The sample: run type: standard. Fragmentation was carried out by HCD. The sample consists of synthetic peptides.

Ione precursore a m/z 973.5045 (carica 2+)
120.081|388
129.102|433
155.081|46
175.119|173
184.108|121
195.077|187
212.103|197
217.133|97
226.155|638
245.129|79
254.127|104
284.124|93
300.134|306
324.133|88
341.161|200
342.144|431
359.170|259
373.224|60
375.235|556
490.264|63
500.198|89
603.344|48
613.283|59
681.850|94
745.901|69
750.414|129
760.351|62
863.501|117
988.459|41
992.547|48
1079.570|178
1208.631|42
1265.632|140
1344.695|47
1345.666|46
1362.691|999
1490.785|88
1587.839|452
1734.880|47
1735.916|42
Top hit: NPFPKPGESEIFIDSIR [0.99]
Molecular formula: C89H136N22O27
Mass error: -0.0 ppm
Intensity explained: 85%
Bond coverage: 14 of 16
Residues the ladder does not order: N1-P2, S15-I16
Marked peaks:
- y1, 175.12
- y3, 375.24
- y4, 490.26
- y5, 603.34
- y6, 750.41
- y7, 863.50
- y8, 992.55
- y9, 1079.57
- y10, 1208.63
- y11, 1265.63
- y12, 1362.69
- y12++, 681.85
- y13, 1490.79
- y13++, 745.90
- y14, 1587.84
- y15, 1734.88
- b2, 212.10
- b3, 359.17
- y12-H2O, 1344.70
- y12-NH3, 1345.67
- b2-NH3, 195.08
- b3-H2O, 341.16
- b3-NH3, 342.14
- a2, 184.11
- internal-PG, 155.08
- internal-PF-CO, 217.13
- internal-PK, 226.16
- internal-PF, 245.13
- internal-PGE, 284.12
- internal-FPK, 373.22
- internal-PGESE, 500.20
- internal-PGESEI, 613.28
- immonium F, 120.08